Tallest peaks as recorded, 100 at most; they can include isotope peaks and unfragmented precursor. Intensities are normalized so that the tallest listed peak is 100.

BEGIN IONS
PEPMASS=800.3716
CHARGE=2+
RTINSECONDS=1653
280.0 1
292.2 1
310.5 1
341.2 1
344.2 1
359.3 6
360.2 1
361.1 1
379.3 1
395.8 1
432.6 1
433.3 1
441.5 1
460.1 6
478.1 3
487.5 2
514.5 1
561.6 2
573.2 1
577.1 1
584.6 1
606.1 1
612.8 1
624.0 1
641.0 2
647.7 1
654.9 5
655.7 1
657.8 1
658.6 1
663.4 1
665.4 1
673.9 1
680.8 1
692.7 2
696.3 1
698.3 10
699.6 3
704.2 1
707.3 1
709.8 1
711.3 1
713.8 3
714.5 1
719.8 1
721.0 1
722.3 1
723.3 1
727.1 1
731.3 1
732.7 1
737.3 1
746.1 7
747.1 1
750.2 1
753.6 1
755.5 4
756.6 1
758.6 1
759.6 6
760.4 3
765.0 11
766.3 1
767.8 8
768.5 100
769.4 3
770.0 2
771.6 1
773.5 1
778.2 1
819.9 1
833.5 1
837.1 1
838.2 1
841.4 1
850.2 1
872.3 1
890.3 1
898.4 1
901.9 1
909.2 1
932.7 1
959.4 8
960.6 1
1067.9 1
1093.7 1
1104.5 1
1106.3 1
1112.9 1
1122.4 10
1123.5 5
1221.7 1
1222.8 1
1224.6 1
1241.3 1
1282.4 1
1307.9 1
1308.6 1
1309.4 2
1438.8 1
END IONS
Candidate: [+57.0215]-SM[+15.9949]SVYC[+57.0215]TPNKPSR (prob. 85%); alternatively another sequence or form (prob. 15%)
Modified residues: carbamidomethylation on the N-terminus, oxidation on M2 and carbamidomethylation on C6; Error: +6.6 ppm; Matched intensity: 22%; Backbone bonds with an ion: 6 of 12; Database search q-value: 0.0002; Source protein: Sarcoplasmic/endoplasmic reticulum calcium ATPase 2 (Atp2a2, O55143); Position in protein: 493-505; Taxon: Mus musculus; Measured neutral mass: 1598.729 Da
Fragment matches:
| m/z | ion |
|---|---|
| 359.3 | y3 |
| 360.2 | y3 isotope |
| 460.1 | b4-H2O |
| 478.1 | b4 |
| 487.5 | y4 |
| 561.6 | y9++ |
| 641.0 | b5 |
| 654.9 | y11++ |
| 698.3 | y6 |
| 959.4 | y8 |
| 1122.4 | y9 |
| 1123.5 | y9 isotope |

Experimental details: Taxon: Mus musculus. The study maps proteins that bind the cardiac ryanodine receptor RyR2 in mouse ventricles and asks how phosphorylation at serine 2814 changes these interactions. Wild-type ventricular lysates were pulled down with anti-RyR2 antibody, IgG isotype control or beads only. Parallel anti-RyR2 pull-downs were done from wild-type, S2814A (non-phosphorylatable) and S2814D (phosphomimetic) knock-in mice. Recorded for this sample: material: heart ventricle lysate. enzyme=trypsin. The mass spectrometer used was LTQ Orbitrap Discovery, with CID as the fragmentation method. Fragment masses are of low resolution, good to about 0.5 m/z.